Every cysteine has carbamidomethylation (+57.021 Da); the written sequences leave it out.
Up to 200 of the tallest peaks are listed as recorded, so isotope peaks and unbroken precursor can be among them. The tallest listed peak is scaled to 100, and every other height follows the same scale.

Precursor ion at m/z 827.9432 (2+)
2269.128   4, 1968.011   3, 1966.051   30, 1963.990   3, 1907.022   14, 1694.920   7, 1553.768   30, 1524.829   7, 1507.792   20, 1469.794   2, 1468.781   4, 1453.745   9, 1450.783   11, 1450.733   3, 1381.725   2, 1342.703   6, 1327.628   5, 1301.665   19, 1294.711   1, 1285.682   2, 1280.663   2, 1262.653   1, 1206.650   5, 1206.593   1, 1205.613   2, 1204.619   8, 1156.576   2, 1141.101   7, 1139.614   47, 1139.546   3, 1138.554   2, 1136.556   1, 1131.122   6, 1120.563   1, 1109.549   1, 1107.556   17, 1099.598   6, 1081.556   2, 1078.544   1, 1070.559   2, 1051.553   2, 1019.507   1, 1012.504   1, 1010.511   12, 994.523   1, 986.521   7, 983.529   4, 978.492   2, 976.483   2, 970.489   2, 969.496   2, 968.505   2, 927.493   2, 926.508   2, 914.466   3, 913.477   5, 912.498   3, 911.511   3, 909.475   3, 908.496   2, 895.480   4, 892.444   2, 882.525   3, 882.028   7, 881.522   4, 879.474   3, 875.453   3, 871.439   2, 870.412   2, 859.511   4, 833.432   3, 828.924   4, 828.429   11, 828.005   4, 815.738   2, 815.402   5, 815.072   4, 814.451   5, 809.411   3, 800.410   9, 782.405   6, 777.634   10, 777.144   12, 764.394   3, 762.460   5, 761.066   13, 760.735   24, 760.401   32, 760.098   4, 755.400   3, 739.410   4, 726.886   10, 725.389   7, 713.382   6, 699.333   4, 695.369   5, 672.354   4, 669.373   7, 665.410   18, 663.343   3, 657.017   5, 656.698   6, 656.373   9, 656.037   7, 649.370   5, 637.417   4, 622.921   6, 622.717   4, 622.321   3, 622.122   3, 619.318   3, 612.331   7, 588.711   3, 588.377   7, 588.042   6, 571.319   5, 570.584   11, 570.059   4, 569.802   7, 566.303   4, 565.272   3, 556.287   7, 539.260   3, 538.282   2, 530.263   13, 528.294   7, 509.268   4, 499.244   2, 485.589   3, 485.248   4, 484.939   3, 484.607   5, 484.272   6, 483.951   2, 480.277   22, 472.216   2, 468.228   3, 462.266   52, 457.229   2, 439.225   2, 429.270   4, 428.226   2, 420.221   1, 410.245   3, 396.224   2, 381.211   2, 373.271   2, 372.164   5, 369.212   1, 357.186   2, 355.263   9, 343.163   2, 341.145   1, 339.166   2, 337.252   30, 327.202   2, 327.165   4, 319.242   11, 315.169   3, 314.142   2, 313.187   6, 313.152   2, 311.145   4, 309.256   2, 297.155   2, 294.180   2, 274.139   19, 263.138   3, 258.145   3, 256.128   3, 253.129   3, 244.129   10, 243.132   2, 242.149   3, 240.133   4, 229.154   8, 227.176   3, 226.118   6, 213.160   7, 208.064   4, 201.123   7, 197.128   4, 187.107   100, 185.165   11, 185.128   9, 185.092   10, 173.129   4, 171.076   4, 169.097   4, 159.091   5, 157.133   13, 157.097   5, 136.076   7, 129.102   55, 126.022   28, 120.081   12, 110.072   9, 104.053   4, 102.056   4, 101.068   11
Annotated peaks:
  187.107 y2
  274.139 y3
  157.133 a2
  185.128 b2
  556.287 b5
  528.294 a5
  986.521 y10
  669.373 b6
  1099.598 y11
  313.187 b3
  1342.703 y13
  372.164 internal QGW
  159.091 Imm-W
  672.354 y7
  485.248 y10-NH3++
  983.529 b9
  169.097 y2-H2O
  1468.781 b14
  102.056 Imm-E
  539.260 b5-NH3
  909.475 b8-NH3
  663.343 y13-NH3++
  256.128 y3-H2O
  926.508 b8
  538.282 b5-H2O
  1469.794 b14 isotope
  908.496 b8-H2O
  1285.682 y12
  969.496 y10-NH3
  968.505 y10-H2O
Possible identities:
#1 AIQGWLKEGPSLTSPA (confidence 90%)
Chemical formula: C75H119N19O23
Calculated monoisotopic mass: 1653.8726 Da
Precursor mass error: -0.5 ppm
Intensity explained: 18%
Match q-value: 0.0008
Protein match: Triokinase/FMN cyclase (Tkfc, Q8VC30)
Position in protein: 414-429
Precursor neutral mass: 1653.872 Da

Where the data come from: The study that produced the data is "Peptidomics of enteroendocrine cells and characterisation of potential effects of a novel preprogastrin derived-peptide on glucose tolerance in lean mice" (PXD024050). Taxon: Mus musculus. Peptidomics of mouse enteroendocrine cells (FACS-purified NeuroD1/YFP-positive cells), gastrointestinal tissue and primary intestinal culture supernatants to identify novel gut-derived peptides. Designs include regional comparison along the gut, basal versus forskolin/IBMX/glucose-stimulated secretion, and lean versus high fat diet-fed mice. Selected candidate peptides were then tested in vivo for effects on glucose tolerance. There was no protease digestion in this experiment. Instrument: Q Exactive.